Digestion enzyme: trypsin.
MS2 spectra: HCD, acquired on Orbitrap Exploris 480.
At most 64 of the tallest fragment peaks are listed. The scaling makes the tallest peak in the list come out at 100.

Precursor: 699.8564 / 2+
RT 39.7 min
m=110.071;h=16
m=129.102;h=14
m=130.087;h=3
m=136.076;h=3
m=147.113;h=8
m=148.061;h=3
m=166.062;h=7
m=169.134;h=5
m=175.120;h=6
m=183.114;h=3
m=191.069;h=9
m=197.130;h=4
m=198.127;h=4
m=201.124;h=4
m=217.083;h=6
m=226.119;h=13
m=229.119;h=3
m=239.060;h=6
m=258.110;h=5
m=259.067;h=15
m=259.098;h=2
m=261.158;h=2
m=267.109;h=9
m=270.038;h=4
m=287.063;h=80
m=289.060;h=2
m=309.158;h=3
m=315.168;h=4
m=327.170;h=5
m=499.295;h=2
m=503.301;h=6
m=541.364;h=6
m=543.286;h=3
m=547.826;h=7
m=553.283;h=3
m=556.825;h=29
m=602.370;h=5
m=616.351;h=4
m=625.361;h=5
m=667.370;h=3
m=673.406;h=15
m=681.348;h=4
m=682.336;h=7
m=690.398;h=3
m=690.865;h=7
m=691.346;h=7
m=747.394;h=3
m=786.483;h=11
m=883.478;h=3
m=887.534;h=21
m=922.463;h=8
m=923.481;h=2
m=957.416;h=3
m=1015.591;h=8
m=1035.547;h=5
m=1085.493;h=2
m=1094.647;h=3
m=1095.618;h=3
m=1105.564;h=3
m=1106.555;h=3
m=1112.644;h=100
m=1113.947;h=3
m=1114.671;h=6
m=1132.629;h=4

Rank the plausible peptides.
C(mmts)HPQTIAVVQTR
ID confidence: 99%

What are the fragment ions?
y1: 175.120
y4: 503.301
y5: 602.370
y6: 673.406
y7: 786.483
y8: 887.534
y9: 1015.591
y10: 1112.644
y10^2: 556.825
y11^2: 625.361
b2: 287.063
y9-H2O^2: 499.295
y10-H2O: 1094.647
y10-NH3: 1095.618
y10-H2O^2: 547.826
y11-H2O^2: 616.351
a2: 259.067
parent-NH3^2: 691.346
internal PQ: 226.119
internal PQT-H2O: 309.158
internal PQT: 327.170
imm. H: 110.071

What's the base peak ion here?
m/z 1112.644 represents y10, namely the last 10 residues (PQTIAVVQTR), charge 1+.

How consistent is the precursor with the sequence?
Calc. m/z 699.8527, error +5.3 ppm.

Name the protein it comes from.
Glycine cleavage system P protein (Gldc, A0A8I6AWV3), residues 229 to 240; the same sequence is also encoded elsewhere (other genes: 1).